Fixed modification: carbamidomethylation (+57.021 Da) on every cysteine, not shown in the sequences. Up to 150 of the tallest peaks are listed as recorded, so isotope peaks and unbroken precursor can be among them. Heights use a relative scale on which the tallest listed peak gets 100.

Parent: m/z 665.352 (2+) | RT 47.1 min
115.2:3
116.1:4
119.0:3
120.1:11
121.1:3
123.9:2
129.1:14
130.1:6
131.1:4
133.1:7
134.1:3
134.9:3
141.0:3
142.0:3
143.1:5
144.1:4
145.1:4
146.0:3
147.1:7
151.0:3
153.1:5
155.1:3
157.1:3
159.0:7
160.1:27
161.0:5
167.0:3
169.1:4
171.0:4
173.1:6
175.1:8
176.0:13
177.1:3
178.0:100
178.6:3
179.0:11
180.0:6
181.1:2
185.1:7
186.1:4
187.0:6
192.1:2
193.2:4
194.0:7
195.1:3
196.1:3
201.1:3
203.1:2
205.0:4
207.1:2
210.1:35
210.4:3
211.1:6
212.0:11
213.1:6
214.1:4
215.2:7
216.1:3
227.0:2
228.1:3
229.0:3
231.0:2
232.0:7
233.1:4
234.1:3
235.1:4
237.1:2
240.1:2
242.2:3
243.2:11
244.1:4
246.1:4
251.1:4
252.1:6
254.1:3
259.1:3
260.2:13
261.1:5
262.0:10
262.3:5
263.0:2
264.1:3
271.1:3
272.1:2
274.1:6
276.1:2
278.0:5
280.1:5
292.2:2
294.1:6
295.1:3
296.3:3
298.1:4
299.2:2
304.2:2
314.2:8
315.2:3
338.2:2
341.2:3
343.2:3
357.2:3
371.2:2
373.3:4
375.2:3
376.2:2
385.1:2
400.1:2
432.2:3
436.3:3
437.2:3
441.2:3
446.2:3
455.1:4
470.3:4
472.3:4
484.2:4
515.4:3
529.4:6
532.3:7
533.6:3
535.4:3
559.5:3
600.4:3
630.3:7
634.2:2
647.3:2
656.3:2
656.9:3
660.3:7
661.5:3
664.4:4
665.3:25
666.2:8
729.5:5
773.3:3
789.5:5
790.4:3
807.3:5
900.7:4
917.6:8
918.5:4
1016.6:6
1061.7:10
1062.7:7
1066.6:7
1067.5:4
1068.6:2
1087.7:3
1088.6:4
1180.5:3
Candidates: {"LEAVQETLAAER": "85%"}
Intensity explained: 8%; Cleavages seen: 8 of 11; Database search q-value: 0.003; Observed mass: 1328.689 Da; Order not fixed by the main ion series: L1-E2, E6-L8
Assigned peaks: y1 = 175.1, y2 = 304.2, y3 = 375.2, y4 = 446.2, y7 = 789.5, y8 = 917.6, y9 = 1016.6, b2 = 243.2, b3 = 314.2, a2 = 215.2, y7 isotope = 790.4, y8 isotope = 918.5

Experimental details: The enzyme used for digestion was trypsin. Peptides were fragmented with HCD. Fragment m/z values are accurate only to about 0.5.